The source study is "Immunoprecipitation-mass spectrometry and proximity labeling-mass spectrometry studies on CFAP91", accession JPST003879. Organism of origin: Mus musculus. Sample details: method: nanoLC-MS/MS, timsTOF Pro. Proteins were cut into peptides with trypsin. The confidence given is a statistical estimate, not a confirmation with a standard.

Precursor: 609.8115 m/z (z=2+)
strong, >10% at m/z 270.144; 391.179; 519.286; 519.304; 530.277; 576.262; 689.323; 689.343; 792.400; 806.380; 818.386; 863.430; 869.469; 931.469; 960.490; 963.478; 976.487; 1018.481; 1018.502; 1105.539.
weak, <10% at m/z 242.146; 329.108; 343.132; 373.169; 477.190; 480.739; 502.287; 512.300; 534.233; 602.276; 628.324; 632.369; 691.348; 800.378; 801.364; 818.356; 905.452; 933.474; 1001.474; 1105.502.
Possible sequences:
#1 LSSLEIGQEDK - confident
Elemental formula: C51H87N13O21
Calculated mass: 1217.6139 Da
Matched intensity: 56%
Backbone bonds with an ion: 7 of 10
Protein match: Adenylate kinase 9 (Ak9, G3UYQ4)
Protein positions: 505-515
Taxon: Mus musculus
Precursor neutral mass: 1217.608 Da
Residues whose order the peaks leave open: G7-Q8, E9-K11
Annotated peaks: 270.144 b3-H2O; 373.169 y3-H2O; 391.179 y3; 502.287 a5; 530.277 b5; 576.262 y5; 689.343 y6; 800.378 y7-H2O; 801.364 y7-NH3; 818.386 y7; 931.469 y8; 1001.474 y9-NH3; 1018.502 y9; 1105.539 y10